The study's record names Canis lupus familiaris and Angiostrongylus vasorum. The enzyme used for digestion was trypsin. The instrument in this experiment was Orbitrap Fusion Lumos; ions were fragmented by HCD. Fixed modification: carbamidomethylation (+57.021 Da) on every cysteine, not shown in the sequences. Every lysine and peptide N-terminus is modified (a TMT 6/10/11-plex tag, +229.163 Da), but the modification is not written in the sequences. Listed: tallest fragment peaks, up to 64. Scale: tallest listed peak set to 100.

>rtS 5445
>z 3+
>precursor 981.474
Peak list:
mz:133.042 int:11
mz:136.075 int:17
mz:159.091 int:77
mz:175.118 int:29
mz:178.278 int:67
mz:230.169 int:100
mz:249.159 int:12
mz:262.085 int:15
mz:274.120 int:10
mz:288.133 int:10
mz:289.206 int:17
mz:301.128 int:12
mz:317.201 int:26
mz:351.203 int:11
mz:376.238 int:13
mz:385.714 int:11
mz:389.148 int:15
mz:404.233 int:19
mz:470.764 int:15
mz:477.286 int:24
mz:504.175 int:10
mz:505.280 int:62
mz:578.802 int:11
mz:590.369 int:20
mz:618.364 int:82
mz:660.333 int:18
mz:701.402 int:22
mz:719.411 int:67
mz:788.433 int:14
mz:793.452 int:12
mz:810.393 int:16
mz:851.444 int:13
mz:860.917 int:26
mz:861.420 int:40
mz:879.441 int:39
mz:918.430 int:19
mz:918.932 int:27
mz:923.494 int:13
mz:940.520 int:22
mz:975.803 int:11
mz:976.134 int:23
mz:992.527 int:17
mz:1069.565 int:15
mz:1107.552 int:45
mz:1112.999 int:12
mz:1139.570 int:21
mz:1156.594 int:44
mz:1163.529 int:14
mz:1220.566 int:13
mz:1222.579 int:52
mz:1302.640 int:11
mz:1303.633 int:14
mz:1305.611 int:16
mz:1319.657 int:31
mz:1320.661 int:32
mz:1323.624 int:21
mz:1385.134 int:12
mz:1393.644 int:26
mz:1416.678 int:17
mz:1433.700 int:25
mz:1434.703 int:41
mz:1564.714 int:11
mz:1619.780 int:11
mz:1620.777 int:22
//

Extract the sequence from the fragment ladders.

Charge 3+ and m/z 981.474 put the neutral mass of the precursor at 2941.400 Da.

The y series is read from the C-terminus and starts from water plus a proton (19.018):
y1 175.118: +156.100 = R
y? 793.452: +618.334 = an unresolved gap
y? 940.520: +147.068 = F
y? 1069.565: +129.045 = E
y? 1156.594: +87.029 = S
y? 1319.657: +163.063 = Y
y? 1433.700: +114.043 = N
y? 1619.780: +186.080 = W
From the final y ion to the whole peptide (MH+): 1322.63 = an unresolved gap

In the b series, reading runs from the N-terminus and begins at a proton (1.007):
b1 317.201: +316.194 = S with the terminal +229.16
b2 404.233: +87.032 = S
b3 505.280: +101.047 = T
b4 618.364: +113.084 = L/I
b5 719.411: +101.047 = T
b6 879.441: +160.030 = C(+57.02)
b7 992.527: +113.086 = L/I
b8 1107.552: +115.025 = D
b9 1222.579: +115.027 = D
b10 1323.624: +101.045 = T

Partial sequence: SSTLTCLDDTWNYSEF{618.334}R. I and L are not distinguished.

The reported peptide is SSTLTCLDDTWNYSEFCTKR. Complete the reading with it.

The gap of 618.334 is C(+57.02)TK(+229.16), calculated 618.336.
The whole peptide comes to 2941.399 Da, against 2941.400 measured.

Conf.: confident, 99%
Assignments: 230.169 cleaved tag; 618.364 b4; 159.091 Imm-W; 719.411 b5; 505.280 b3; 1222.579 b9; 1107.552 b8; 1156.594 y7; 1434.703 y9 M+1; 861.420 y11++ M+1; 879.441 b6; 1320.661 y8 M+1; 1319.657 y8; 175.118 y1; 918.932 y12++ M+1; 860.917 y11++; 317.201 b1; 1433.700 y9; 477.286 a3; 976.134 prec-NH3+++ M+1; 701.402 b5-H2O; 940.520 y5; 1139.570 y7-NH3; 1323.624 b10; 590.369 a4; 918.430 y12++; 404.233 b2; 660.333 y8++; 1416.678 y9-NH3; 136.075 Imm-Y; 992.527 b7; 289.206 a1; 1305.611 b10-H2O; 810.393 y10++; 470.764 y5++; 389.148 internal-CLD; 262.085 internal-TC; 1069.565 y6; 1303.633 y8-NH3 M+1; 376.238 a2; 851.444 a6; 923.494 y5-NH3; 793.452 y4; 301.128 internal-WN; 1302.640 y8-NH3; 578.802 y7++; 1619.780 y10; 133.042 Imm-C(cam); 975.803 prec-NH3+++; 504.175 internal-CLDD; 274.120 internal-CL; 288.133 internal-TW